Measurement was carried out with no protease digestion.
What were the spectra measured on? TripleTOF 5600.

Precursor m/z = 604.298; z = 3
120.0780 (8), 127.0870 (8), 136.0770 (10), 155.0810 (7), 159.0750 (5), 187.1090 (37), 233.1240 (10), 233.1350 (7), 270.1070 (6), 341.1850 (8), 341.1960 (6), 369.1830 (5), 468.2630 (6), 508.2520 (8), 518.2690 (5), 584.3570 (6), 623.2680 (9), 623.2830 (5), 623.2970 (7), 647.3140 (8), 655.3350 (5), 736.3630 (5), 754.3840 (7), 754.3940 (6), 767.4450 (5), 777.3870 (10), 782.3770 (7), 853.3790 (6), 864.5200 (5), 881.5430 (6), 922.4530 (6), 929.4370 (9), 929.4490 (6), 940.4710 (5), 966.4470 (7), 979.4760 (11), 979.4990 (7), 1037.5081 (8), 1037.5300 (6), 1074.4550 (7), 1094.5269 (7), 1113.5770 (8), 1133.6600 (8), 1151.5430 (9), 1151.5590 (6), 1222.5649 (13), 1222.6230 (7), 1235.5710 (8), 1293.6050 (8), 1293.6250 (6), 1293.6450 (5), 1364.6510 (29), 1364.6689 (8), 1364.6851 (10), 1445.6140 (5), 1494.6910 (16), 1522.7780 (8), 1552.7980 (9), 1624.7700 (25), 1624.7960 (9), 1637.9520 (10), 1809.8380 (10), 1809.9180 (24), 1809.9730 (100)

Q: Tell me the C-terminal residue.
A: A, alanine.

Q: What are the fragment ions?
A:
187.1090: y2
518.2690: y5
155.0810: b2
623.2970: b6
853.3790: b8
1037.5081: b10
1094.5269: b11
1151.5430: b12
1222.5649: b13
1293.6250: b14
647.3140: b14^2
1364.6510: b15
1624.7700: b17
127.0870: a2
136.0770: imm. Y

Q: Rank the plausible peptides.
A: GPPAYHETLAGGAAAPYPA, probability 99%

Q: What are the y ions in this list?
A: y2 and y5.

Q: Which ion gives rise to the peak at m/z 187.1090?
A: m/z 187.1090 is y2: the last 2 residues (PA), charge 1+.